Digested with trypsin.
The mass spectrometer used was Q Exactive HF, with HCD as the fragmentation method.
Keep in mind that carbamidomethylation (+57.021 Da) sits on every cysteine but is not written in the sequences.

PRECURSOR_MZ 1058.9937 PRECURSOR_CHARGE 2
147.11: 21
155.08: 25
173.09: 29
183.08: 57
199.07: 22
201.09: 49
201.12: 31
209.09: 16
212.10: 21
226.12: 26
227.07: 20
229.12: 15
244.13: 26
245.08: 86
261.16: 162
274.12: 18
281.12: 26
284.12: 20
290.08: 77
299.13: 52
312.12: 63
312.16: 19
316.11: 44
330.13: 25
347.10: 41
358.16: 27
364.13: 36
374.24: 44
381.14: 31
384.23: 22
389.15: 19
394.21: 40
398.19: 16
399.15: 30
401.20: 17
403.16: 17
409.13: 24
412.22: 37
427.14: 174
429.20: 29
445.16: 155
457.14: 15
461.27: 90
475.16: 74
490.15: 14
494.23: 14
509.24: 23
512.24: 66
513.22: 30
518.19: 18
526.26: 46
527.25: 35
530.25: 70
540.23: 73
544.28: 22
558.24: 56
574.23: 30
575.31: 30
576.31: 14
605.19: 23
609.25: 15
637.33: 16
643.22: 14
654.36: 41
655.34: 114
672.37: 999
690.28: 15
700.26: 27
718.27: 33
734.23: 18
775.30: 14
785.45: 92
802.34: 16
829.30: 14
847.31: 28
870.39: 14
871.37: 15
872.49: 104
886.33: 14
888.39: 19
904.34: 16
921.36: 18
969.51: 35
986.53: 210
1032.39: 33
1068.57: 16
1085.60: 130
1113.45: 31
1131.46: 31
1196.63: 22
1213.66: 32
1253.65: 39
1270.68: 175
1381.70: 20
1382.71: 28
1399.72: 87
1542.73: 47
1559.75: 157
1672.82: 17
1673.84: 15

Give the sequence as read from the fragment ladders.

A neutral mass of 2115.973 Da follows from the precursor at m/z 1058.9937 with charge 2+.

With water plus a proton (19.018) as the starting point, the y ladder from the C-terminus reads:
y1 147.11: +128.09 = K
y2 261.16: +114.05 = N
y3 374.24: +113.08 = L/I
y4 461.27: +87.03 = S
y5 575.31: +114.04 = N
y6 672.37: +97.06 = P
y7 785.45: +113.08 = L/I
y8 872.49: +87.04 = S
y9 986.53: +114.04 = N
y10 1085.60: +99.07 = V
y11 1213.66: +128.06 = Q
y12 1270.68: +57.02 = G
y13 1399.72: +129.04 = E
y14 1559.75: +160.03 = C(+57.02)
What is left from the last y ion to MH+: 557.23 = an unassigned stretch

b ions, from the N-terminus, starting at a proton (1.007):
b2 201.09: +200.08 = possibly A + E (order not shown)
b3 330.13: +129.04 = E
b4 445.16: +115.03 = D
b5 558.24: +113.08 = L/I
b6 718.27: +160.03 = C(+57.02)
b7 847.31: +129.04 = E
b8 904.34: +57.03 = G
b9 1032.39: +128.05 = Q
b10 1131.46: +99.07 = V

So far the sequence reads [gap 200.08]EDLCEGQVNSLPNSLNK, with masses in place of the unread parts. I and L are not distinguished.

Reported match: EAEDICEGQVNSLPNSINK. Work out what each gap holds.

- EA: calculated 200.080, observed 200.08
Whole peptide: calculated 2115.974 Da, measured 2115.973.

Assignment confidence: secure, 99%
Peak annotations:
mz,ion
672.37,y6
986.53,y9
1270.68,y12
427.14,b4-H2O
261.16,y2
1559.75,y14
445.16,b4
1085.60,y10
655.34,y6-NH3
872.49,y8
785.45,y7
461.27,y4
1399.72,y13
245.08,int ED
290.08,int CE
475.16,int CEGQ
540.23,b5-H2O
530.25,a5
312.12,b3-H2O
183.08,b2-H2O
558.24,b5
299.13,int PNS
201.09,b2
1542.73,y14-NH3
526.26,int PNSIN
374.24,y3
316.11,int AED
654.36,y6-H2O
347.10,int CEG
1253.65,y12-NH3
412.22,int NSLP
1032.39,b9
718.27,b6
1213.66,y11
1131.46,b10
201.12,int SL
1113.45,b10-H2O
575.31,y5
173.09,a2
429.20,int AEDI
1382.71,y13-H2O iso1
847.31,b7
358.16,int EDI
700.26,b6-H2O
281.12,int PNS-H2O
244.13,y2-NH3
330.13,b3
1196.63,y11-NH3
147.11,y1
212.10,int PN
227.07,int ED-H2O
1381.70,y13-H2O
389.15,int DIC
518.19,int EDIC
274.12,int IC
403.16,int ICE
904.34,b8
1068.57,y10-NH3
229.12,int DI
690.28,a6
829.30,b7-H2O
886.33,b8-H2O